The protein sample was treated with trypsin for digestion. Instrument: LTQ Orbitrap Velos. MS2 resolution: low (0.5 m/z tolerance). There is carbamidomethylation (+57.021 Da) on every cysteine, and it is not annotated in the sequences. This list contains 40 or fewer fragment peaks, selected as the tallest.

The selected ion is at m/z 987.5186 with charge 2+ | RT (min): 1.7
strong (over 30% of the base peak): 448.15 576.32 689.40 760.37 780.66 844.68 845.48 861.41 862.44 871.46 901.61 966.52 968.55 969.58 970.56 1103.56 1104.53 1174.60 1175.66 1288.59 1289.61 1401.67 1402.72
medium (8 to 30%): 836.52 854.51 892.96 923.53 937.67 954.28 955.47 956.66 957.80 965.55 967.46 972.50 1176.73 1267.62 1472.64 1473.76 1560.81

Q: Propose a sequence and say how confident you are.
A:
* TAIESALNALETALKGEDK (prob. 99%)

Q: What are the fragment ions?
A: 448.15 = y4, 576.32 = y5, 689.40 = y6, 760.37 = y7, 780.66 = y15(2+), 854.51 = b9-NH3, 861.41 = y8, 862.44 = y8+i, 871.46 = b9, 892.96 = y17-H2O(2+) or y17-NH3(2+), 901.61 = y17(2+), 966.52 = b10-H2O, 972.50 = y9-H2O, 1103.56 = y10, 1104.53 = y10+i, 1174.60 = y11, 1175.66 = y11+i, 1267.62 = b13-H2O, 1288.59 = y12, 1289.61 = y12+i, 1401.67 = y13, 1402.72 = y13+i, 1472.64 = y14, 1473.76 = y14+i

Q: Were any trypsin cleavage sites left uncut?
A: The number of missed sites is 1: after K15.

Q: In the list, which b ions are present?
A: b9.

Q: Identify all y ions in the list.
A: y4, y5, y6, y7, y8, y10, y11, y12, y13, y14, y15 and y17.